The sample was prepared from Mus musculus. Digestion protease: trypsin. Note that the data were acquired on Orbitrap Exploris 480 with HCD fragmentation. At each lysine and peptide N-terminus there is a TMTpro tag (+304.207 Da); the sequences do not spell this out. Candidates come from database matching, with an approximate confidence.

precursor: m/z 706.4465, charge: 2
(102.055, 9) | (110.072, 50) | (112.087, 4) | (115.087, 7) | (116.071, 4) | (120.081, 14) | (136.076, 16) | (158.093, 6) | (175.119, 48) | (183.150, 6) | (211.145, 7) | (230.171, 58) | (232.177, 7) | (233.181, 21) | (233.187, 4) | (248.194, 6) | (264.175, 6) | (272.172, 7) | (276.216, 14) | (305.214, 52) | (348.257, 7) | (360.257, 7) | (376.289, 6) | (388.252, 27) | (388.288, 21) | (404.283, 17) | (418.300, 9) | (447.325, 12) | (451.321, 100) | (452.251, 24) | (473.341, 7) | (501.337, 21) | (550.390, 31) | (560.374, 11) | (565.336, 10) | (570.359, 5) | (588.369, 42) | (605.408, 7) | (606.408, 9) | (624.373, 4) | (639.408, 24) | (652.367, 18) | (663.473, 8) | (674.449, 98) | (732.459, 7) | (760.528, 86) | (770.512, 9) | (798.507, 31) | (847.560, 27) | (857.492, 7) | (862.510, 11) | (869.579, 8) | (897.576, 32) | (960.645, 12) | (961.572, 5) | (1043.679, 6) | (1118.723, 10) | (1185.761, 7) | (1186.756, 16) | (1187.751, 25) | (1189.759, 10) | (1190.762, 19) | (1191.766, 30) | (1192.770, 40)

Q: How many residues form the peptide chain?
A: Number of residues: 7.

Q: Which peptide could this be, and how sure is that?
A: M[Oxidation]LSPLVK
ID confidence: 99%

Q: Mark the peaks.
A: 451.321: y1, 674.449: prec-CH4SO^2, 760.528: y4, 305.214: tag ion, 588.369: b3-CH4SO, 897.576: b6-CH4SO, 798.507: b5-CH4SO, 550.390: y2, 847.560: y5, 452.251: b1, 501.337: b2-CH4SO, 652.367: b3, 960.645: y6, 862.510: b5, 565.336: b2, 663.473: y3, 961.572: b6, 624.373: a3

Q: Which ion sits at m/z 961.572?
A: The signal at m/z 961.572 is annotated b6: the first 6 residues (MLSPLV), charge 1+.